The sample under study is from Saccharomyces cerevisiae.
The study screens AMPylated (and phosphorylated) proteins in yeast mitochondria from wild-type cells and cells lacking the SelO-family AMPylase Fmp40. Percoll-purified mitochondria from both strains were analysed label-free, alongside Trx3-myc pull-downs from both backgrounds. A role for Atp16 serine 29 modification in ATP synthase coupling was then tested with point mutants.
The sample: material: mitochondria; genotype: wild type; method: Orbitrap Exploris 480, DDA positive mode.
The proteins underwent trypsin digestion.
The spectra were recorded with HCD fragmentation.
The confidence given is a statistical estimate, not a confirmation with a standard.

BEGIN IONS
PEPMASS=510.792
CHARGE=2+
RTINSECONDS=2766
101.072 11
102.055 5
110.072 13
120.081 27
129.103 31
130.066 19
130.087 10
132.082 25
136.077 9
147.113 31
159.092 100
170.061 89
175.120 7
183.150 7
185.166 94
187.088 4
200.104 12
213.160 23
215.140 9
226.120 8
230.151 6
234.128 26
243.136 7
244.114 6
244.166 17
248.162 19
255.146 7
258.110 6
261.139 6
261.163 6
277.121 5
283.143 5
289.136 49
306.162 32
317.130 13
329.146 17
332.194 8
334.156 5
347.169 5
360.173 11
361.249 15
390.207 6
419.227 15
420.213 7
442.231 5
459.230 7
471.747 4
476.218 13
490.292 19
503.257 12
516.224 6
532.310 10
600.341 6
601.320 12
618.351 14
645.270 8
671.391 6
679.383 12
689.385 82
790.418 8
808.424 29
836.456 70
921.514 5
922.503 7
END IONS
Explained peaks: 147.113 (y1 +K); 332.194 (y3 +AN); 419.227 (y4 +S); 532.310 (y5 +L); 679.383 (y6 +F); 808.424 (y7 +E); 921.514 (y8 +I); 213.160 (b2 +VI); 689.385 (b6); 129.103 (y1-H2O); 130.087 (y1-NH3); 790.418 (y7-H2O); 185.166 (a2); 390.207 (int(IEF)); 102.055 (imm. E); 120.081 (imm. F)
Leading candidate: VIEFLSANK (confident, 99%)
Modified residues: none; Share of listed intensity explained: 34%; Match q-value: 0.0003; Protein match: Heat shock protein 60, mitochondrial (HSP60, P19882); Taxon: Saccharomyces cerevisiae; Residues the ladder does not order: A7-N8